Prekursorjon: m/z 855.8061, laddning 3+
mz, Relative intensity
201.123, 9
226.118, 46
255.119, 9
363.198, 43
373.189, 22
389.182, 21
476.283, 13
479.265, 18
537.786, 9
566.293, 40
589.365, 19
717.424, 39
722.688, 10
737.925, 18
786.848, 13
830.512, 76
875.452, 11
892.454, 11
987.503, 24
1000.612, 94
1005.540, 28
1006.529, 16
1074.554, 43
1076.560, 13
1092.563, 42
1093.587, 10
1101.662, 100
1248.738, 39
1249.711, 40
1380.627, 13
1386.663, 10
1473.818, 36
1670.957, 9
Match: DLLHSPQTLSPQFTGILQLLTSR
Match probability: 99%
Mods: none; Monoisotopic mass: 2564.3962 Da; Precursor mass error: +0.1 ppm; Matched intensity: 74%; Bonds covered: 13 of 22; Neutral mass: 2564.396 Da; Residues whose order the peaks leave open: D1-H4, P6-T8, P11-Q12, G15-I16, T21-R23
Assigned peaks: 201.123 [a2]; 226.118 [internal PQ]; 363.198 [y3]; 373.189 [internal PQF]; 476.283 [y4]; 479.265 [b4]; 537.786 [b10-H2O 2+]; 566.293 [b5]; 589.365 [y5]; 717.424 [y6]; 830.512 [y7]; 892.454 [b8]; 1000.612 [y9]; 1005.540 [b9]; 1074.554 [b10-H2O]; 1092.563 [b10]; 1093.587 [b20-NH3 2+]; 1101.662 [y10]; 1248.738 [y11]

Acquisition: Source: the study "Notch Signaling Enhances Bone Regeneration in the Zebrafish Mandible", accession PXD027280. The sample under study is from Danio rerio. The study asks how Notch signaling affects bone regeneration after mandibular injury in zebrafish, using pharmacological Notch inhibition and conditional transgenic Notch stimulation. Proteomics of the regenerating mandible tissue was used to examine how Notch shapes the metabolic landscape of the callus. Conditions of this sample: material: regenerating mandible tissue. The peptides come from proteins digested with trypsin. Spectrometer: Q Exactive HF. Charge deconvolution was applied to those fragments whose charge was readable.